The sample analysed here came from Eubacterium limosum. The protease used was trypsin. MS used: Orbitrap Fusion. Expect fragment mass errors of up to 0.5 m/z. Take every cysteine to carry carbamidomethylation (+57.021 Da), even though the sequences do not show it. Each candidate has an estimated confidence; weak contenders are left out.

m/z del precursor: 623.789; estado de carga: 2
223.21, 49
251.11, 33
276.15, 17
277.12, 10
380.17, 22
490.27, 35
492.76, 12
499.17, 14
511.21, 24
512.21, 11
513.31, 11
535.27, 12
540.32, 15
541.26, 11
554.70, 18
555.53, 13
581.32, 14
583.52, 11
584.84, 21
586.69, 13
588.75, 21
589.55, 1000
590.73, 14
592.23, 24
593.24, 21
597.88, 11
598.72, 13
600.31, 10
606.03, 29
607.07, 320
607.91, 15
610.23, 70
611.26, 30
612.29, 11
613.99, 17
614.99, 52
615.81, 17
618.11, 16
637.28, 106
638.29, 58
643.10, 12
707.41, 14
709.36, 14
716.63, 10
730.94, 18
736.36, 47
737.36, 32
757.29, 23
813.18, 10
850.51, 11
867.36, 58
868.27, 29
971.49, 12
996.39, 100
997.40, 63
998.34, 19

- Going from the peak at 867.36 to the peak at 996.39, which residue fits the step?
  Gap of 129.03 observed, consistent with residue mass 129.04 for glutamate (E).

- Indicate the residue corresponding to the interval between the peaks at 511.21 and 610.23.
  Delta = 99.02; match: valine (V) (residue mass 99.07).

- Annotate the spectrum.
  - 490.27: y4
- 637.28: y5
- 736.36: y6
- 867.36: y7
- 996.39: y8
- 251.11: b2
- 380.17: b3
- 511.21: b4
- 610.23: b5
- 757.29: b6
- 592.23: b5-H2O
- 223.21: a2
- 614.99: prec-H2O++
- 512.21: b4 iso1
- 611.26: b5 iso1
- 638.29: y5 iso1
- 868.27: y7 iso1
- 997.40: y8 iso1

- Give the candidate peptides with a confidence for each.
  SYEMVFDVEK
Confidence: 99%

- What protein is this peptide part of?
  ATP-binding protein (rsbT, A0A6N3F552), residues 2 to 11.

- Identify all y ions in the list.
  y4, y5, y6, y7 and y8.

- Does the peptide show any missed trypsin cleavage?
  None were missed.